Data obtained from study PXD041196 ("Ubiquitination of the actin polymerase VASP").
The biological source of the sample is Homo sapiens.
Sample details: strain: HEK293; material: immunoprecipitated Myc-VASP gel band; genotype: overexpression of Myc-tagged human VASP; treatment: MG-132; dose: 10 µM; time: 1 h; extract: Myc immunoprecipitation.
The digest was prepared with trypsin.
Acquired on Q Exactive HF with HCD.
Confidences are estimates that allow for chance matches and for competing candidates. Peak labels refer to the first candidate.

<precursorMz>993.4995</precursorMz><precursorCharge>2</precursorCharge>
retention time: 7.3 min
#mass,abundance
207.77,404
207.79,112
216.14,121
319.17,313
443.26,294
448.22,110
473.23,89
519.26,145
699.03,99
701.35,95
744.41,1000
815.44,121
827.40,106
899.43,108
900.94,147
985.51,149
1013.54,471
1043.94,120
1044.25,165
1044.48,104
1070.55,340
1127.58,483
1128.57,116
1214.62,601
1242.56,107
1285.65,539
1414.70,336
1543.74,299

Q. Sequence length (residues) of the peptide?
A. Peptide length = 20 residues.

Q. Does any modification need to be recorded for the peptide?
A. Negative.

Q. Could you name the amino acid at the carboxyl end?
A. R (arginine).

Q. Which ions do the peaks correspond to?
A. 744.41: y7; 1214.62: y13; 1285.65: y14; 1127.58: y12; 1013.54: y10; 1070.55: y11; 1414.70: y15; 319.17: y3; 1543.74: y16; 443.26: b4; 519.26: y5; 216.14: int(SK); 815.44: y8; 448.22: y4; 827.40: y17-H2O(2+); 701.35: b6

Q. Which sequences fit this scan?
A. VSKQEEASGGPTAPKAESGR
Confidence: 99%

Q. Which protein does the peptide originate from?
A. Vasodilator-stimulated phosphoprotein (VASP, P50552), residues 238 to 257.